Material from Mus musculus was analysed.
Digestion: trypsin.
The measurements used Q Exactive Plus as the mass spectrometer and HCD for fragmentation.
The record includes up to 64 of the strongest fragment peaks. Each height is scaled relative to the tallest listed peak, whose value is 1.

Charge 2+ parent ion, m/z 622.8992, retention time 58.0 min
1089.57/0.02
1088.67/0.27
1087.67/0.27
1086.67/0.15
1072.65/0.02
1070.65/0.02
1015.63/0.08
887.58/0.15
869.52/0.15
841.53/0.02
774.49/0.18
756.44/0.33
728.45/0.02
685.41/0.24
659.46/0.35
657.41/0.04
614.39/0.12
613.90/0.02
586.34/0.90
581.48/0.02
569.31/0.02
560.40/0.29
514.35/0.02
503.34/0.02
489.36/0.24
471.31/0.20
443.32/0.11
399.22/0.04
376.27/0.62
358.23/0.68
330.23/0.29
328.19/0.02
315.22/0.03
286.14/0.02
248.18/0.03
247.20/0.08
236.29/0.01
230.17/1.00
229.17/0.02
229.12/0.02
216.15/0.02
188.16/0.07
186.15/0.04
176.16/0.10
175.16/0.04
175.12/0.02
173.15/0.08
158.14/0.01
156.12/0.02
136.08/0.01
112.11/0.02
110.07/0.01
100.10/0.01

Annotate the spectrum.
229.12 -> int(ID); 230.17 -> intact tag; 286.14 -> int(DVA); 328.19 -> int(IDV); 330.23 -> y4^2+; 358.23 -> b1; 376.27 -> y1; 399.22 -> int(IDVA); 443.32 -> a2; 471.31 -> b2; 489.36 -> y2; 560.40 -> y3; 569.31 -> b3-NH3; 586.34 -> b3; 613.90 -> prec-H2O^2+; 614.39 -> prec-NH3^2+; 657.41 -> a4; 659.46 -> y4; 685.41 -> b4; 728.45 -> a5; 756.44 -> b5; 774.49 -> y5; 841.53 -> a6; 869.52 -> b6; 887.58 -> y6

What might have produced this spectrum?
(tmt)-QIDVAIK(tmt) - near certain

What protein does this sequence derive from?
Tyrosine-protein kinase ZAP-70 (Zap70, P43404), residues 362 to 368.